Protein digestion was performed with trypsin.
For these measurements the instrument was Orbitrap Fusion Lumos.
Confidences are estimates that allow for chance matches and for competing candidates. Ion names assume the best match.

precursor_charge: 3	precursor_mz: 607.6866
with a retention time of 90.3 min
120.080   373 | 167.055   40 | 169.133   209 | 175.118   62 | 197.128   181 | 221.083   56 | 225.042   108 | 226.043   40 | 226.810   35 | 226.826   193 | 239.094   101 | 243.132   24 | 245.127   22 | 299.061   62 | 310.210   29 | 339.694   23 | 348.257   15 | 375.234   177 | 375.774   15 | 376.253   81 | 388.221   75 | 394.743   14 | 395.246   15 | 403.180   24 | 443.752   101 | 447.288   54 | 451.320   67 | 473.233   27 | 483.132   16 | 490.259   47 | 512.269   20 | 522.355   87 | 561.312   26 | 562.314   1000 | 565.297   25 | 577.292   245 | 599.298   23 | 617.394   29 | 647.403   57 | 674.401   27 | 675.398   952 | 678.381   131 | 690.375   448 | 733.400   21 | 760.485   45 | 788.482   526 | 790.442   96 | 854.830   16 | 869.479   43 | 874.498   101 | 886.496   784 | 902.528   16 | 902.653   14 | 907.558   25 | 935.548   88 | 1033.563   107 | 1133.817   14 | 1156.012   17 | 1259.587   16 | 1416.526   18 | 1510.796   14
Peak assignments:
562.31,b3
675.40,b4
886.50,y8
788.48,b5
690.38,y6
120.08,imm F
577.29,y5
169.13,int. PV-CO
197.13,int. PV
375.23,y3
1033.56,y9
443.75,y8++
935.55,b6
376.25,b1
175.12,y1
647.40,a4
447.29,b2
490.26,y4
760.49,a5
310.21,int. PVI
473.23,y4-NH3
907.56,a6
403.18,int. ISDS
599.30,int. PVISDS
245.13,int. FP
512.27,int. PVISD
348.26,a1
Rank 1: [+304.2071]-AADILFPVISDSIR
P(correct): 99%
Mods: a TMTpro tag on the N-terminus; Mass error: +0.6 ppm; Intensity explained: 78%